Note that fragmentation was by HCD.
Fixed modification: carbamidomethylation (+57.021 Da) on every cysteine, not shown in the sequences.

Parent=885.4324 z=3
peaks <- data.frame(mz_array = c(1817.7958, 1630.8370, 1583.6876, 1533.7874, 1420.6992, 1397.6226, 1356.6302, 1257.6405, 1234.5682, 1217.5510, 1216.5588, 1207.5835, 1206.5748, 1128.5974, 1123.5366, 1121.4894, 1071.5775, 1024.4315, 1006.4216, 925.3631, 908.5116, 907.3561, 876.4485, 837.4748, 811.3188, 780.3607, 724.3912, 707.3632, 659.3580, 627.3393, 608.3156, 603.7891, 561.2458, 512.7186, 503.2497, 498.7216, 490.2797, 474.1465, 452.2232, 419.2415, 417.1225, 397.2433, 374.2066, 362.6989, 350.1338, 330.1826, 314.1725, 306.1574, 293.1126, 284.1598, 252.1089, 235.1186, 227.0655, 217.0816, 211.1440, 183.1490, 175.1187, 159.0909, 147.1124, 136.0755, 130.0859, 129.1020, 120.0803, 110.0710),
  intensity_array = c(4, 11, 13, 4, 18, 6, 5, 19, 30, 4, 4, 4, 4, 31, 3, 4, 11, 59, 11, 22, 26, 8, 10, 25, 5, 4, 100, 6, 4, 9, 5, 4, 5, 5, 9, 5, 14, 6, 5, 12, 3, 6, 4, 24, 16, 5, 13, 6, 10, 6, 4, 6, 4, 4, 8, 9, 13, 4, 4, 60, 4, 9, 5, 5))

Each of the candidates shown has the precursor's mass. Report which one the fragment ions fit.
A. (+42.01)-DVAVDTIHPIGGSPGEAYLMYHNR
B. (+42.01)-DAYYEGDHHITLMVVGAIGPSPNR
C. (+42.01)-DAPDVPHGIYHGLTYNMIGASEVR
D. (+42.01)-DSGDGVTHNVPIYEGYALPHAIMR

D
How many b and y ions does each candidate match? 1 for A, 1 for B, 1 for C and 28 for D.

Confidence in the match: probable, 90%
Peak annotations: immonium H at 110.0710, immonium Y at 136.0755, y1 at 175.1187, PI-CO internal at 183.1490, PI internal at 211.1440, a2 at 217.0816, b2-H2O at 227.0655, PH internal at 235.1186, HN internal at 252.1089, YE internal at 293.1126, y2 at 306.1574, y5 2+ at 314.1725, YEG internal at 350.1338, y6 2+ at 362.6989, PIY internal at 374.2066, b4 at 417.1225, y3 at 419.2415, VTHN internal at 452.2232, b5 at 474.1465, y4 at 490.2797, PIYE internal at 503.2497, b10 2+ at 512.7186, b11 2+ at 561.2458, y5 at 627.3393, y6-NH3 at 707.3632, y6 at 724.3912, b8 at 811.3188, y7 at 837.4748, b9-H2O at 907.3561, y8 at 908.5116, b9 at 925.3631, b10-H2O at 1006.4216, b10 at 1024.4315, y9 at 1071.5775, b11 at 1121.4894, y10 at 1128.5974, a12 at 1206.5748, a12 M+1 at 1207.5835, b12-H2O at 1216.5588, b12-NH3 at 1217.5510, b12 at 1234.5682, y11 at 1257.6405, b13 at 1397.6226, y12 at 1420.6992, y13 at 1533.7874, b15 at 1583.6876, y14 at 1630.8370, b17 at 1817.7958